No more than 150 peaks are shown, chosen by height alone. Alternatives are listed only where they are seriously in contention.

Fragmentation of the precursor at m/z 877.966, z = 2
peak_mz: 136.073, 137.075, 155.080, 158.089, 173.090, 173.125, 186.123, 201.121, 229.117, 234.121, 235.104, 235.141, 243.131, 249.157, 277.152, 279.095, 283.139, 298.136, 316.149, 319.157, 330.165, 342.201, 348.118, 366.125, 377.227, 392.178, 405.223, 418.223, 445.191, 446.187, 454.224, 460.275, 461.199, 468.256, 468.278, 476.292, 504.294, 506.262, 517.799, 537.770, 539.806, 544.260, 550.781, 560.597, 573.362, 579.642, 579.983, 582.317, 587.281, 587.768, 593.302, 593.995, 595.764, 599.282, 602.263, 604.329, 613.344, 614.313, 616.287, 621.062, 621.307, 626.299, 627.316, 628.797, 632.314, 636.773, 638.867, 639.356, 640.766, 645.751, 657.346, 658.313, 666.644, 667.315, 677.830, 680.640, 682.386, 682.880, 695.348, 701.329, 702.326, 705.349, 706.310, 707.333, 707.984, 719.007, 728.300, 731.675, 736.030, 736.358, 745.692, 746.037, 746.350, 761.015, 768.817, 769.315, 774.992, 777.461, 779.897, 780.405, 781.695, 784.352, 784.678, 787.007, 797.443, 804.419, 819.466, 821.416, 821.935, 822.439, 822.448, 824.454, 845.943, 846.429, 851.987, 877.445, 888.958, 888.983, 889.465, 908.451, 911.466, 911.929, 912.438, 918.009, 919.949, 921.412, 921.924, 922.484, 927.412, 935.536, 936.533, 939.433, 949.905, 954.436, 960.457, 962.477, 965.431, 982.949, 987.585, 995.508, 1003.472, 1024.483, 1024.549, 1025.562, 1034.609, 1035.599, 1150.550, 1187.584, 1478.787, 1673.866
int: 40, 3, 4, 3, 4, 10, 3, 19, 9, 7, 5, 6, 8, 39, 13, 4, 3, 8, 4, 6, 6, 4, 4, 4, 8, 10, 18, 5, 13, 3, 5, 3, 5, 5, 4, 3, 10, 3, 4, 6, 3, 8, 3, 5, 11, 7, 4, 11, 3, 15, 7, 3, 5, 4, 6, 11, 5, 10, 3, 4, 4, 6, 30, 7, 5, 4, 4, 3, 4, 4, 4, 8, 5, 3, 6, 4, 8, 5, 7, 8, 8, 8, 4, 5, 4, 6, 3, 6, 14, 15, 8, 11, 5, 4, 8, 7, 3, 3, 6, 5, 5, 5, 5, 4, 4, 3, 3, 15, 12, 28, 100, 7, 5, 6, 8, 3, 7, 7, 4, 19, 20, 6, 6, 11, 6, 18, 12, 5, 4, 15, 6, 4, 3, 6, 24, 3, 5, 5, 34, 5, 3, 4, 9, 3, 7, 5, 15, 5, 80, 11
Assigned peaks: no assignments
Best hit: none found
Neutral mass: 1753.917 Da

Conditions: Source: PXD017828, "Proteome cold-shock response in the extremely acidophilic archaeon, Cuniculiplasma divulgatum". Species sampled: Cuniculiplasma divulgatum. Cells bead-beaten in ammonium bicarbonate with protease inhibitors; RapiGest denaturation, DTT/iodoacetamide, overnight trypsin digestion; glycophosphorylase B standard spiked; nanoACQUITY UPLC with SYNAPT G2-Si label-free quantification. The sample: strain: S5 (JCM 30642T); material: cells; medium: modified DSMZ medium 88. Protein digestion was performed with trypsin.